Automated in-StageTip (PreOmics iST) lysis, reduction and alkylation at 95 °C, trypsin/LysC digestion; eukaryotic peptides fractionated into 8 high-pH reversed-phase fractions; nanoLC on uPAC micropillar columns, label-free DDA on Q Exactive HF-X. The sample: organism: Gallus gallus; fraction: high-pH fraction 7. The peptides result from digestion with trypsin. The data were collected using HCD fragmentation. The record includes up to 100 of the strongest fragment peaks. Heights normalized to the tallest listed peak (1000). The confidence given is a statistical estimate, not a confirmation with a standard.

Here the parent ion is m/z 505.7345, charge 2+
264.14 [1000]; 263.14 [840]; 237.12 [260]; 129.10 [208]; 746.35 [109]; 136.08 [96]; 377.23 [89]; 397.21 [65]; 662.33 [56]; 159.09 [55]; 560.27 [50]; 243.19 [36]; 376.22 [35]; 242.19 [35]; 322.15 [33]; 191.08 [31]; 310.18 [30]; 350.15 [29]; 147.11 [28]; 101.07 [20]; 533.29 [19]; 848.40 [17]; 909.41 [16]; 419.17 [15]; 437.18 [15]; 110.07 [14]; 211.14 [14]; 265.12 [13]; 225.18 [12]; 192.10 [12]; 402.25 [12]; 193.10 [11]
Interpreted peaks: {"147.11": "y1 +K", "310.18": "y2 +Y", "397.21": "y3 +S", "560.27": "y4 +Y", "746.35": "y5 +W", "909.41": "y6 +Y", "265.12": "b2 +TY", "129.10": "y1-H2O", "237.12": "a2", "419.17": "WYS-H2O internal", "437.18": "WYS internal", "136.08": "immonium Y", "159.09": "immonium W"}
Sequence: TYWYSYK
Reliability: firm, 99%
Runners-up: none found
Calculated mass: 1009.4545 Da; Mass error: -0.1 ppm; Backbone bonds with an ion: 6 of 6; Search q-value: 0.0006; Protein match: Large ribosomal subunit protein uL29m (MRPL47, A0A8V0Z4N6); Location: 177-183; Taxon: Gallus gallus; Order taken from the database: none